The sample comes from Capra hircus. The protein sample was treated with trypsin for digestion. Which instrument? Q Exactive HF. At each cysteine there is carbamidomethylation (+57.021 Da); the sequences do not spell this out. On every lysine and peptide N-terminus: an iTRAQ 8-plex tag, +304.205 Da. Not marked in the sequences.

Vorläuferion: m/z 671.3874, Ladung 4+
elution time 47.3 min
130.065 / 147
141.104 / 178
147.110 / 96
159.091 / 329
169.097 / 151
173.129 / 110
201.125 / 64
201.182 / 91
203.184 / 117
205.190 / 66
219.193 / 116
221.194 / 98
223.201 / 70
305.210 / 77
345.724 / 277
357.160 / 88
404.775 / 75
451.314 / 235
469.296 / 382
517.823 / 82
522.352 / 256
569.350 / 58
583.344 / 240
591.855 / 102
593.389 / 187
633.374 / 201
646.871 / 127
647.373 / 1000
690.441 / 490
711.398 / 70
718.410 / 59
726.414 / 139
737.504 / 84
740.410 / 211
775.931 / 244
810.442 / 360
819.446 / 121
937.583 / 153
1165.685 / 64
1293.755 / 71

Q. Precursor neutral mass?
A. Applying (m/z − 1.00728) × 4 yields 2681.520 Da.

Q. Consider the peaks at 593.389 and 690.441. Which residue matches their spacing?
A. The gap is 97.052, which matches proline (P), residue mass 97.053.

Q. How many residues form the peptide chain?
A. 16 residues long.

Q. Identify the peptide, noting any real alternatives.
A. KAEPMQWASLELPAAK
Confidence: 99%
Other possibilities: -

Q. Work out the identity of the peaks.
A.
m/z 159.091: imm. W
m/z 169.097: int PA
m/z 305.210: cleaved tag
m/z 345.724: y4^2
m/z 404.775: b2^2
m/z 451.314: y1
m/z 469.296: b3^2
m/z 517.823: b4^2
m/z 522.352: y2
m/z 583.344: b5^2
m/z 593.389: y3
m/z 647.373: b6^2
m/z 690.441: y4
m/z 737.504: b1
m/z 740.410: b7^2
m/z 775.931: b8^2
m/z 810.442: b9-H2O^2
m/z 819.446: b9^2
m/z 937.583: b3
m/z 1165.685: b5

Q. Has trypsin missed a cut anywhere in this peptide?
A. Number missed: 1, directly after K1.